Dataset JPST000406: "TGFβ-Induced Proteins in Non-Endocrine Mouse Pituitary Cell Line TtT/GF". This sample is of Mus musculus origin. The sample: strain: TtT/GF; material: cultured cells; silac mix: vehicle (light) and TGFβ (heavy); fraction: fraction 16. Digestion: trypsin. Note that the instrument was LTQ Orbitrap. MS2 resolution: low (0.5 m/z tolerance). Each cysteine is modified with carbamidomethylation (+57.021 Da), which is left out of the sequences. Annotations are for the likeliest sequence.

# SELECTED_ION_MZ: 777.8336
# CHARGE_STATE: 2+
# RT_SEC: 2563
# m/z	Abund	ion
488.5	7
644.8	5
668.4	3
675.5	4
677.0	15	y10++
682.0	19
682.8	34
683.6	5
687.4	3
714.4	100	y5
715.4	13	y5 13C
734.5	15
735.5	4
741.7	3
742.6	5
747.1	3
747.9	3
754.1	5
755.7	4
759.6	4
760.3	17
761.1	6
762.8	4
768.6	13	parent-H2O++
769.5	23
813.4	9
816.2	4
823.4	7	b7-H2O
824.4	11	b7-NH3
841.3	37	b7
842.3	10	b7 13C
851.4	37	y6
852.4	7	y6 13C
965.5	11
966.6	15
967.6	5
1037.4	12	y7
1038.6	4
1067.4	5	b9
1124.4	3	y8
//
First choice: AMNNSWHPECFR(+6.02)
Match confidence: confident, 99%
PTMs: a heavy SILAC label on R12 | Monoisotopic mass: 1553.6599 Da | Mass error: -4.7 ppm | Bonds covered: 6 of 11 | Source protein: LIM and senescent cell antigen-like-containing domain protein 1 (Lims1, Q99JW4) | Position in protein: 85-96 | Organism: Mus musculus | Observed mass: 1553.653 Da | Order not shown by the fragments: A1-M2, P8-E9, C10-R12